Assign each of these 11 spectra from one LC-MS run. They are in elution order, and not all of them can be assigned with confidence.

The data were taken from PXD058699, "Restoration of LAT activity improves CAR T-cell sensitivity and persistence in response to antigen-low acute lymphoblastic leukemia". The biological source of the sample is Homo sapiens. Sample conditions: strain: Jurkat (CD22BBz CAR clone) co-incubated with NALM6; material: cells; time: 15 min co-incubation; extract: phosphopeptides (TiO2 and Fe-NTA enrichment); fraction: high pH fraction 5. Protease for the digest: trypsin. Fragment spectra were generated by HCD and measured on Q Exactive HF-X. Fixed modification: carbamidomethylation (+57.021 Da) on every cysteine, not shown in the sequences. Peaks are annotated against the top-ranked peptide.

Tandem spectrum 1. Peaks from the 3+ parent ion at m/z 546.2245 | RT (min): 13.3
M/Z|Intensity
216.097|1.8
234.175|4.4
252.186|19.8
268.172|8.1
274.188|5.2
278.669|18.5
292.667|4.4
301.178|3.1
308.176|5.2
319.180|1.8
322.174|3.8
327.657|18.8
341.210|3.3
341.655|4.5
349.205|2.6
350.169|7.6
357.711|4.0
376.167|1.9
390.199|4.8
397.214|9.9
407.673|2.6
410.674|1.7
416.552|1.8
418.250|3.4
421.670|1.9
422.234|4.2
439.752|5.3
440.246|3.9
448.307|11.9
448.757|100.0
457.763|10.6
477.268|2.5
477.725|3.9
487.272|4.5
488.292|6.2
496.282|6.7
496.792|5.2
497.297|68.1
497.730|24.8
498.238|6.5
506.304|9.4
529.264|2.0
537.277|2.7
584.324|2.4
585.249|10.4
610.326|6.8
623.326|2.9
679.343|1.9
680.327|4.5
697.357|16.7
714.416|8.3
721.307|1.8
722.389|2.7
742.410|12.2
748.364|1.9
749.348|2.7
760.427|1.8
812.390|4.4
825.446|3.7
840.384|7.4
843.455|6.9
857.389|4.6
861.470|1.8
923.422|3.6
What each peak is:
268.172 → y2 +SR[+6.0201]
397.214 → y3 +E
496.282 → y4 +V
610.326 → y5 +N
697.357 → y6 +S
857.389 → y7 +C
477.725 → y8(2+) +P
679.343 → y6-H2O
680.327 → y6-NH3
319.180 → b3-H3PO4
418.250 → b4-H3PO4
585.249 → b5-H3PO4
341.655 → b6-H3PO4(2+)
421.670 → b7-H3PO4(2+)
Peptide matches:
  SR[+6.0201]S[+79.9663]VS[+79.9663]PCSNVESR[+6.0201] [possible, 50%]
  S[+79.9663]R[+6.0201]SVS[+79.9663]PCSNVESR[+6.0201] [possible, 45%]
Protein: Serine/arginine repetitive matrix protein 2 (SRRM2, Q9UQ35) | Protein positions: 950-962 | Protein's organism: Homo sapiens

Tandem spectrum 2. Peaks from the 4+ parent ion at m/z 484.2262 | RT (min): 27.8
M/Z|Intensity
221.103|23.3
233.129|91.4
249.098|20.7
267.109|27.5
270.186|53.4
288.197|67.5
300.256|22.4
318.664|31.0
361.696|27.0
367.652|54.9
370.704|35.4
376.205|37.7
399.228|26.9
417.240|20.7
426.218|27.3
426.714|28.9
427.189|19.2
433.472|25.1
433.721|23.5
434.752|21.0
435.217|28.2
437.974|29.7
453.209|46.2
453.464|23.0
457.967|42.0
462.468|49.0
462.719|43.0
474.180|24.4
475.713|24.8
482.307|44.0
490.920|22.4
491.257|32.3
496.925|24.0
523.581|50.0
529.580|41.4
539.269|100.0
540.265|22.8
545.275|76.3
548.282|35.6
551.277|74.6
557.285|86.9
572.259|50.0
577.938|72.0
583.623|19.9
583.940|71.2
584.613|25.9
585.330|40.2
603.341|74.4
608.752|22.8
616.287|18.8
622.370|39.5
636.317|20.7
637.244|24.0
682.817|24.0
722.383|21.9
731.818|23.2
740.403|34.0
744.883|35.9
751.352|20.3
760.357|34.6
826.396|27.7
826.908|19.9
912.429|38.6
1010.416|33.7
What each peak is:
288.197 → y2 +HK[+4.0251]
417.240 → y3 +E
603.341 → y5 +SV
740.403 → y6 +H
370.704 → y6(2+)
557.285 → y9(2+) +PFE
367.652 → b6(2+)
270.186 → y2-H2O
399.228 → y3-H2O
585.330 → y5-H2O
722.383 → y6-H2O
361.696 → y6-H2O(2+)
426.218 → y7-H2O(2+)
426.714 → y7-NH3(2+)
548.282 → y9-H2O(2+)
744.883 → y13-H2O(2+)
826.908 → y14-NH3(2+)
636.317 → b6-H3PO4
318.664 → b6-H3PO4(2+)
453.209 → int(EHSV)
Peptide matches:
  S[+79.9663]PYGSR[+6.0201]SPFEHSVEHK[+4.0251] [unlikely, 35%]
  SPYGSR[+6.0201]S[+79.9663]PFEHSVEHK[+4.0251] [unlikely, 25%]
  SPYGS[+79.9663]R[+6.0201]SPFEHSVEHK[+4.0251] [unlikely, 25%]
Protein: Chromodomain-helicase-DNA-binding protein 1 (CHD1, O14646) | Protein positions: 1683-1698 | Protein's organism: Homo sapiens

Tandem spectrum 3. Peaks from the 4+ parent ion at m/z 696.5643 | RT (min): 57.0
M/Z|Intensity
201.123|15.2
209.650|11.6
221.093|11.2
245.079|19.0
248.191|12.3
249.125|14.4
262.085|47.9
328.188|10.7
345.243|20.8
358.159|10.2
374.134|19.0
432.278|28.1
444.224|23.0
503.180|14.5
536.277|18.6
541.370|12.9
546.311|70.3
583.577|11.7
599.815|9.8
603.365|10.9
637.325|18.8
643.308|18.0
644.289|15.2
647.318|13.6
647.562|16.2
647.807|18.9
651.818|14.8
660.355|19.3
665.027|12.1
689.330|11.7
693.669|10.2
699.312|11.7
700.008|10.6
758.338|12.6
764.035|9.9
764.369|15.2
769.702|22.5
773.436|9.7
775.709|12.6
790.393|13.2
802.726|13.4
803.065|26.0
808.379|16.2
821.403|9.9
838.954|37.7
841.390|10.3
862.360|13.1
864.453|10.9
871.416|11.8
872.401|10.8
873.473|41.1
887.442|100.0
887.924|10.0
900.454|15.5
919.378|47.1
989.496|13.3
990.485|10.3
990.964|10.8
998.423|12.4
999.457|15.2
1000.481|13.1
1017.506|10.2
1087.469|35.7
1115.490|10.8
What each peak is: none made
Peptide matches: no confident match

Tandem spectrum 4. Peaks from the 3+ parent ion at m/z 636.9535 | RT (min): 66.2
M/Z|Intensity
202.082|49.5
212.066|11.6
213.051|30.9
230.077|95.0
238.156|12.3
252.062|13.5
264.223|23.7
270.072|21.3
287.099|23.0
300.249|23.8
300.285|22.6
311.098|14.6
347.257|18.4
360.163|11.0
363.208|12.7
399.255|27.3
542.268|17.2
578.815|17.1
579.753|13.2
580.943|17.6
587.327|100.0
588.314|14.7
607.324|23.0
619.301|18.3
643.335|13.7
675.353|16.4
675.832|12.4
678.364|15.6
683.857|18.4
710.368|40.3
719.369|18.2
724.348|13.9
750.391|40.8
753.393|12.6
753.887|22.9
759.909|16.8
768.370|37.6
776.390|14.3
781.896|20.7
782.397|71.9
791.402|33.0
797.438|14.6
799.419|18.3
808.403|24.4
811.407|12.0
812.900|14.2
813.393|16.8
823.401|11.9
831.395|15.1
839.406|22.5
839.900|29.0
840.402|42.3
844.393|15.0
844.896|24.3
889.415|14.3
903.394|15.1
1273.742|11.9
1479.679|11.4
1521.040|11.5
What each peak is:
264.223 → y2 +LK[+4.0251]
619.301 → y5 +S[+79.9663]ST
768.370 → y12(2+)
230.077 → b2 +ND
287.099 → b3 +G
347.257 → y3-H2O
683.857 → y11-H3PO4(2+)
791.402 → y14-H3PO4(2+)
831.395 → y14-H2O(2+)
212.066 → b2-H2O
213.051 → b2-NH3
270.072 → b3-NH3
202.082 → a2
363.208 → int(AER[+6.0201])
Peptide matches:
  NDGSAER[+6.0201]PYFM[+15.9949]S[+79.9663]STLK[+4.0251] [possible, 45%]
  NDGSAER[+6.0201]PYFM[+15.9949]SST[+79.9663]LK[+4.0251] [unlikely, 30%]
  NDGSAER[+6.0201]PYFM[+15.9949]SS[+79.9663]TLK[+4.0251] [unlikely, 15%]
Protein: Choline transporter-like protein 2 (SLC44A2, Q8IWA5) | Protein positions: 678-693 | Protein's organism: Homo sapiens

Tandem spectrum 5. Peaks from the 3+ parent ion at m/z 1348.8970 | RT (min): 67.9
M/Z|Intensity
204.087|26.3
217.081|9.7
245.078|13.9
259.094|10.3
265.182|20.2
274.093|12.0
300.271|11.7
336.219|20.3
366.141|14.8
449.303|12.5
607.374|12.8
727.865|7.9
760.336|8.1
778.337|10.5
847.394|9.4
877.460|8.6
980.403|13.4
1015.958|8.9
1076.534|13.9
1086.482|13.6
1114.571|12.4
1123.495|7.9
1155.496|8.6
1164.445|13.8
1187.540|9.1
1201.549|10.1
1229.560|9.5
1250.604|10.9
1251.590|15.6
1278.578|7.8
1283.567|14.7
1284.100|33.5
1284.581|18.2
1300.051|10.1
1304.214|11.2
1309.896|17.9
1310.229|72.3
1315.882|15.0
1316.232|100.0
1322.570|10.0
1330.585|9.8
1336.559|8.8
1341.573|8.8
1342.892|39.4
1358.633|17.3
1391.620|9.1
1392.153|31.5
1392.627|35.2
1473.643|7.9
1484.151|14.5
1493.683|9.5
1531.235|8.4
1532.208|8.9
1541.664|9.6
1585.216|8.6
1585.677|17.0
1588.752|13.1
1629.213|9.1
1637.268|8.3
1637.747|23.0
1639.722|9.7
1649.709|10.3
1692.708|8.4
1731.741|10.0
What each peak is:
265.182 → y2 +NK[+4.0251]
336.219 → y3 +A
449.303 → y4 +L
607.374 → y6 +SA
1114.571 → y10
1358.633 → y12 +ED
1731.741 → y15 +EED
1086.482 → y18(2+) +YR[+6.0201]D
1284.100 → y22(2+)
1392.153 → y24(2+) +SE
259.094 → b2 +EE
778.337 → b6
980.403 → b8 +SD
1585.677 → y14-NH3
1484.151 → y26-H3PO4(2+)
1541.664 → y27-H3PO4(2+)
1649.709 → y29-H3PO4(2+)
760.336 → b6-H2O
1164.445 → b10-H3PO4
1316.232 → precursor-H3PO4(3+)
1342.892 → precursor-H2O(3+)
217.081 → int(ES)
245.078 → int(DE)
Peptide matches:
  EEEEK[+4.0251]ESDS[+79.9663]DSEGPIQYR[+6.0201]DEEDEDESYQSALANK[+4.0251] [likely, 75%]
  EEEEK[+4.0251]ESDSDS[+79.9663]EGPIQYR[+6.0201]DEEDEDESYQSALANK[+4.0251] [unlikely, 15%]
Protein: Phosphatase and actin regulator 4 (PHACTR4, Q8IZ21) | Protein positions: 508-541 | Protein's organism: Homo sapiens

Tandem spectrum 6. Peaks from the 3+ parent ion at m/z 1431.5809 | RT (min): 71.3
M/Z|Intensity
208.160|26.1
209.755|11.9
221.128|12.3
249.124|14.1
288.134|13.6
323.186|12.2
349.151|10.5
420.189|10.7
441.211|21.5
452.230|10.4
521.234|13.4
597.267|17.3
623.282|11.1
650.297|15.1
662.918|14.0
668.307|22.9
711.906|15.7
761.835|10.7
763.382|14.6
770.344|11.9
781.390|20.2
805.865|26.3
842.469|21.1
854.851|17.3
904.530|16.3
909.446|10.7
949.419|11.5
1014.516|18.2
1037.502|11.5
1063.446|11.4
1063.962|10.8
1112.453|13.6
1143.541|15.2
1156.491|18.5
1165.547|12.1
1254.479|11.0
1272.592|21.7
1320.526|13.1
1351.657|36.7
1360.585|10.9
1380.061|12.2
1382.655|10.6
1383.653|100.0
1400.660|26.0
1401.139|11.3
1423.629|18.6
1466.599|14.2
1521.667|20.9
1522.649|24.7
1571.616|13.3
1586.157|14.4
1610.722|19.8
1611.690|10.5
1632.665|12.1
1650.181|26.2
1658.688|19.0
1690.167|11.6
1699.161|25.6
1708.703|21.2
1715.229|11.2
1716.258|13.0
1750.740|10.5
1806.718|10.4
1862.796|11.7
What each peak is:
208.160 → y2 +GK[+4.0251]
323.186 → y3 +D
452.230 → y4 +E
842.469 → y7 +R[+6.0201]VE
1014.516 → y9 +GD
1143.541 → y10 +E
1272.592 → y11 +E
1254.479 → y23(2+)
249.124 → b2 +FT
597.267 → b5 +GYQ
668.307 → b6 +A
781.390 → b7 +I
909.446 → b8 +Q
1037.502 → b9 +Q
1165.547 → b10 +Q
1383.653 → y12-H2O
1708.703 → y15-H3PO4
854.851 → y15-H3PO4(2+)
1112.453 → y21-H3PO4(2+)
1320.526 → y25-H3PO4(2+)
288.134 → b3-H2O
650.297 → b6-H2O
763.382 → b7-H2O
221.128 → a2
349.151 → int(GYQ)
420.189 → int(GYQA)
Peptide matches:
  FTGYQAIQQQSSSETEGEGGNTADAS[+79.9663]S[+79.9663]EEEGDR[+6.0201]VEEDGK[+4.0251] [probable, 90%]
Calculated monoisotopic mass: 4291.7109 Da | Error: +2.3 ppm | Share of listed intensity explained: 45% | Cleavages seen: 15 of 38 | Protein: Hepatoma-derived growth factor-related protein 3 (HDGFL3, Q9Y3E1) | Protein positions: 96-134 | Protein's organism: Homo sapiens | Order not shown by the fragments: F1-T2, G3-Q5, S11-E16, G17-E28, G31-D32, R33-E35, G38-K39

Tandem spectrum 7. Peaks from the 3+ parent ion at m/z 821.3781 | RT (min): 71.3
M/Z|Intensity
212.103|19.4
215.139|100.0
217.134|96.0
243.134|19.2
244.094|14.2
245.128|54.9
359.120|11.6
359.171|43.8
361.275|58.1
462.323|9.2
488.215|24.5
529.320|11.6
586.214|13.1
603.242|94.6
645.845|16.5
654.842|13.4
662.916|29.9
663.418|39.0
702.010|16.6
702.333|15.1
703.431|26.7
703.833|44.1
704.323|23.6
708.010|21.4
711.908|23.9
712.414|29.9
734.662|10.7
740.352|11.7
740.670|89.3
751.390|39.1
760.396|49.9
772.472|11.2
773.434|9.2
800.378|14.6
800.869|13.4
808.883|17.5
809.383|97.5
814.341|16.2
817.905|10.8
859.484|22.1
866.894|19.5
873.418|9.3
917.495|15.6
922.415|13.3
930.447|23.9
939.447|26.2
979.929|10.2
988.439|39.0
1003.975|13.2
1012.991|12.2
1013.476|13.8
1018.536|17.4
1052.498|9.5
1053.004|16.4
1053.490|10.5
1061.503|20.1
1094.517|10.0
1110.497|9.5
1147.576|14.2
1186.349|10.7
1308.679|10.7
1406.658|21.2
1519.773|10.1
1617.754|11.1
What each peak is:
361.275 → y3 +PLK[+4.0251]
462.323 → y4 +T
703.431 → y7 +GPS
1094.517 → y10 +HSS[+79.9663]
1406.658 → y13 +PNT
703.833 → y13(2+)
1617.754 → y15 +PN
809.383 → y15(2+)
866.894 → y16(2+) +D
988.439 → y18(2+) +NE
1110.497 → y20(2+) +PF
740.670 → y20(3+)
243.134 → b2 +EI
859.484 → y9-H3PO4
939.447 → y9-H2O
1308.679 → y13-H3PO4
654.842 → y13-H3PO4(2+)
1519.773 → y15-H3PO4
760.396 → y15-H3PO4(2+)
800.378 → y15-H2O(2+)
800.869 → y15-NH3(2+)
817.905 → y16-H3PO4(2+)
922.415 → y17-H2O(2+)
979.929 → y18-NH3(2+)
1012.991 → y19-H3PO4(2+)
1061.503 → y20-H3PO4(2+)
215.139 → a2
212.103 → int(PN)
217.134 → int(PF-CO)
244.094 → int(NE)
245.128 → int(PF)
359.120 → int(NED)
359.171 → int(PFN)
488.215 → int(PFNE)
603.242 → int(PFNED)
Peptide matches:
  EIPFNEDPNPNTHSS[+79.9663]GPSTPLK[+4.0251] [possible, 50%]
  EIPFNEDPNPNTHS[+79.9663]SGPSTPLK[+4.0251] [possible, 50%]
Protein: C2 domain-containing protein 5 (C2CD5, Q86YS7) | Protein positions: 267-288 | Protein's organism: Homo sapiens

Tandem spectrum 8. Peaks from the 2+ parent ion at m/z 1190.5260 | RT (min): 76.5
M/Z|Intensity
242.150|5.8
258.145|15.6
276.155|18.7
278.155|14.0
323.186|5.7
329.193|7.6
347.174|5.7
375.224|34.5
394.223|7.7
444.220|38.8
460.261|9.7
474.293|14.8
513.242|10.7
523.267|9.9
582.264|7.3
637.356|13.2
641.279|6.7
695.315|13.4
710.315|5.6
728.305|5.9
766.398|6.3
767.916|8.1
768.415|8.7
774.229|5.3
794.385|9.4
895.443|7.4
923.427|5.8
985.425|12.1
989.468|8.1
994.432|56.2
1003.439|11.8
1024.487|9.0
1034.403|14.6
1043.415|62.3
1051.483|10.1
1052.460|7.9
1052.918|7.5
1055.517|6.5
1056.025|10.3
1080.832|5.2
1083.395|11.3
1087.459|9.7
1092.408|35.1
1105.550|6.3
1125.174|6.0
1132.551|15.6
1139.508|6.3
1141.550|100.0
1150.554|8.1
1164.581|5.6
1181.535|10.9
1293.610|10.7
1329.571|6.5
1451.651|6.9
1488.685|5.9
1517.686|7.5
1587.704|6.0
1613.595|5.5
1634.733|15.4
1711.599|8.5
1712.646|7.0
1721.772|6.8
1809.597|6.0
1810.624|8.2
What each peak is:
323.186 → y3 +GDK[+4.0251]
394.223 → y4 +A
523.267 → y5 +E
695.315 → y7 +GD
794.385 → y8 +V
923.427 → y9 +E
1051.483 → y11 +GA
1293.610 → y13 +EL
1634.733 → y16 +PED
1721.772 → y17 +S
278.155 → b2 +R[+6.0201]D
1329.571 → b11
347.174 → b3-H3PO4
460.261 → b4-H3PO4
641.279 → b5-H2O
728.305 → b6-H2O
989.468 → b9-H3PO4
1488.685 → b14-H3PO4
242.150 → int(LGA)
Peptide matches:
  R[+6.0201]DS[+79.9663]LTSPEDELGAEVGDEAGDK[+4.0251] [probable, 95%]
Calculated monoisotopic mass: 2379.0360 Da | Error: +0.6 ppm | Share of listed intensity explained: 19% | Cleavages seen: 11 of 21 | Protein: Protein FAM171A2 (FAM171A2, A8MVW0) | Protein positions: 787-808 | Protein's organism: Homo sapiens | Order not shown by the fragments: R1-D2, S3-T5, P7-D9, E10-L11, G12-A13, G16-D17, G20-K22

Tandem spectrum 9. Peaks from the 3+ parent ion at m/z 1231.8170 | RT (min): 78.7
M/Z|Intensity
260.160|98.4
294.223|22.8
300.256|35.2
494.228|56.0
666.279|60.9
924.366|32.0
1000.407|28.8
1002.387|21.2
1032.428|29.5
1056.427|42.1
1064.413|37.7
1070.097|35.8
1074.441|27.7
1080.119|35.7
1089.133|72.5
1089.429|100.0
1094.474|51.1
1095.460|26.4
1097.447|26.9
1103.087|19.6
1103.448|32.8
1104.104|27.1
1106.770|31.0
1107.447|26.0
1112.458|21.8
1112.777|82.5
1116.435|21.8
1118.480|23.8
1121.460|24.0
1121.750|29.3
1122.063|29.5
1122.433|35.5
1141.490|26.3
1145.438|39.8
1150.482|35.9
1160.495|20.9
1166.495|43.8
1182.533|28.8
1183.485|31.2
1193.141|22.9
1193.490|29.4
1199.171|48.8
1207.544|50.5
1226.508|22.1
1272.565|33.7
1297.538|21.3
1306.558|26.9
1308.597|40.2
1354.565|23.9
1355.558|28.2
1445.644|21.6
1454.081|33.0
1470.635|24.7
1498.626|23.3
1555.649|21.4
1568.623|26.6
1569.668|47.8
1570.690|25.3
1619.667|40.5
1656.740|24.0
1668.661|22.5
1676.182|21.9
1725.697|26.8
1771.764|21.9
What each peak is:
260.160 → y2 +LQ
494.228 → b4
666.279 → b6 +GD
924.366 → b8 +EE
1094.474 → b10 +GL
1207.544 → b11 +L
1308.597 → b12 +T
1445.644 → b13 +H
1000.407 → b17(2+)
1121.460 → b19(2+) +LE
1297.538 → b22(2+) +HSQ
1002.387 → y10-H3PO4
1354.565 → y13-H3PO4
1725.697 → y16-H3PO4
1112.458 → b19-H2O(2+)
1454.081 → b25-H3PO4(2+)
1668.661 → b30-H3PO4(2+)
1199.171 → precursor-H3PO4(3+)
1355.558 → y13-H3PO4 iso1
Peptide matches:
  TR[+6.0201]DDGDEEGLLTHS[+79.9663]EEELEHSQDT[+79.9663]DADDGALQ [likely, 65%]
  TR[+6.0201]DDGDEEGLLTHS[+79.9663]EEELEHS[+79.9663]QDTDADDGALQ [unlikely, 20%]
Protein: RNA-binding protein Raly (RALY, Q9UKM9) | Protein positions: 275-306 | Protein's organism: Homo sapiens

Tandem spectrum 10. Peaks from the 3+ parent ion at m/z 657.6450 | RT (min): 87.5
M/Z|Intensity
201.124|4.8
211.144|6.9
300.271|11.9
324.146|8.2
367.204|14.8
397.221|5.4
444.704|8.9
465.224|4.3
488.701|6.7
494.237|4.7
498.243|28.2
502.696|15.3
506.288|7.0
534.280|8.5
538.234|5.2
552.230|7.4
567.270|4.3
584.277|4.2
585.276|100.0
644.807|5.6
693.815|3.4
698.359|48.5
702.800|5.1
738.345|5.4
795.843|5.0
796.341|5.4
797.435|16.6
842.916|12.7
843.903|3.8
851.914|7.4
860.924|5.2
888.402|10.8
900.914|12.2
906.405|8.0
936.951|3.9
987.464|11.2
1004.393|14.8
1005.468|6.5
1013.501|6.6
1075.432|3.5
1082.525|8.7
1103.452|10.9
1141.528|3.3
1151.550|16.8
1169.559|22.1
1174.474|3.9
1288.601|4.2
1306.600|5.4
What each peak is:
367.204 → y3 +ADR[+6.0201]
498.243 → y4 +M
585.276 → y5 +S
698.359 → y6 +I
797.435 → y7 +V
1013.501 → y9 +SE
702.800 → y12(2+) +HSS[+79.9663]
795.843 → y13(2+) +W
900.914 → y15(2+) +PL
567.270 → y5-H2O
1082.525 → y10-H3PO4
1169.559 → y11-H3PO4
1306.600 → y12-H3PO4
851.914 → y15-H3PO4(2+)
201.124 → int(IS)
211.144 → int(PL)
324.146 → int(WH)
397.221 → int(PLW)
534.280 → int(PLWH)
796.341 → y13(2+) iso1
Peptide matches:
  VAPLWHSS[+79.9663]SEVISMADR[+6.0201] [likely, 75%]
  VAPLWHS[+79.9663]SSEVISMADR[+6.0201] [unlikely, 15%]
  VAPLWHSSS[+79.9663]EVISMADR[+6.0201] [unlikely, 5%]
Protein: Signal-induced proliferation-associated 1-like protein 1 (SIPA1L1, O43166) | Protein positions: 1359-1375 | Protein's organism: Homo sapiens

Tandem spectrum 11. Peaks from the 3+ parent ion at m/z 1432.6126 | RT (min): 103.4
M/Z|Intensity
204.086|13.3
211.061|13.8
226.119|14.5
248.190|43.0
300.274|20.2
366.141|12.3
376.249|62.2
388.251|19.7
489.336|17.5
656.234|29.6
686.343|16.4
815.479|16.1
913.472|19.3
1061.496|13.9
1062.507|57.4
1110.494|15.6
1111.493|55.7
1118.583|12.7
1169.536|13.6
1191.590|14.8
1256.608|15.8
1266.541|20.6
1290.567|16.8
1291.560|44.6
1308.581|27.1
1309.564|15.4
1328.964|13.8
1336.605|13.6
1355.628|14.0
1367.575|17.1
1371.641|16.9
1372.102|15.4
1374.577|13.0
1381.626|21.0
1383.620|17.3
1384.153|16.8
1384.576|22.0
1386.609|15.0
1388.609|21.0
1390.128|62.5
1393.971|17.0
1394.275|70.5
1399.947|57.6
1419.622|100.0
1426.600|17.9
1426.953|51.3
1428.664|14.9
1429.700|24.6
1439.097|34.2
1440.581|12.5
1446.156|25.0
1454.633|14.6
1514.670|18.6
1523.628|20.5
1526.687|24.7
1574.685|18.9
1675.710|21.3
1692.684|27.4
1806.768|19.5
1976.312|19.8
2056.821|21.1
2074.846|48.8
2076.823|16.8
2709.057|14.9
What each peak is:
248.190 → y2 +PK[+4.0251]
686.343 → y6
913.472 → y8 +NL
1526.687 → y13
1111.493 → y19(2+)
1439.097 → y25(2+)
1291.560 → b12
1419.622 → b13 +Q
2074.846 → b19
1266.541 → b23(2+)
388.251 → y4-H3PO4
815.479 → y8-H3PO4
1336.605 → y11-H2O
1062.507 → y19-H3PO4(2+)
1390.128 → y25-H3PO4(2+)
2056.821 → b19-H2O
1399.947 → precursor-H3PO4(3+)
1426.600 → precursor-H2O(3+)
1426.953 → precursor-NH3(3+)
226.119 → int(QP)
656.234 → int(PGPCED)
Peptide matches:
  ESLATSEMSAFHQPGPCEDPSCLTHGDYYDNLSLAS[+79.9663]PK[+4.0251] [possible, 60%]